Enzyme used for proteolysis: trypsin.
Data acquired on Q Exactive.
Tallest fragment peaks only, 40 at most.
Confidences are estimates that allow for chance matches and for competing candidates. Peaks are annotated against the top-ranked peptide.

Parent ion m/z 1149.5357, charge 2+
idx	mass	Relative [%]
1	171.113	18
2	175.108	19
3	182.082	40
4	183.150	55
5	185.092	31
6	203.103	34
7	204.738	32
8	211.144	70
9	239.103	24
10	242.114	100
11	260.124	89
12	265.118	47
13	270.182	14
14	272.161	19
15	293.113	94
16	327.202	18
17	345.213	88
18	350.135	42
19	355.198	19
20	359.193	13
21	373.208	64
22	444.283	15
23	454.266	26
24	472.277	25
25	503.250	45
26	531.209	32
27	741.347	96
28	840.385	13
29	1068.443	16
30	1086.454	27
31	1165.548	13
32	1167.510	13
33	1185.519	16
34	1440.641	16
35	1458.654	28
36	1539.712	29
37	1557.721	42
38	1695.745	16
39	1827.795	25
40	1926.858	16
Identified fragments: 182.082: y1 | 239.103: y2 | 531.209: y4 | 741.347: y6 | 1165.548: y10 | 1695.745: y16 | 203.103: b2 | 260.124: b3 | 373.208: b4 | 472.277: b5 | 1458.654: b15 | 1557.721: b16 | 350.135: y3-18 | 185.092: b2-18 | 242.114: b3-18 | 355.198: b4-18 | 454.266: b5-18 | 1440.641: b15-18 | 1539.712: b16-18 | 175.108: a2 | 345.213: a4 | 444.283: a5 | 171.113: int GI | 183.150: int PI-28 | 211.144: int PI | 265.118: int YE-28 | 270.182: int GIV | 272.161: int TGI | 293.113: int YE | 503.250: int PIYE
Proposed sequence: TTGIVMDSGDGVSHTVPIYEGY
Certainty: very strong, 99%
Modifications: none | Elemental formula: C100H152N24O36S | Precursor error: +2.0 ppm | Explained intensity: 87% | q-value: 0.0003 | Stretches of unproven order: D7-V12, S13-T15, P17-I18, Y19-E20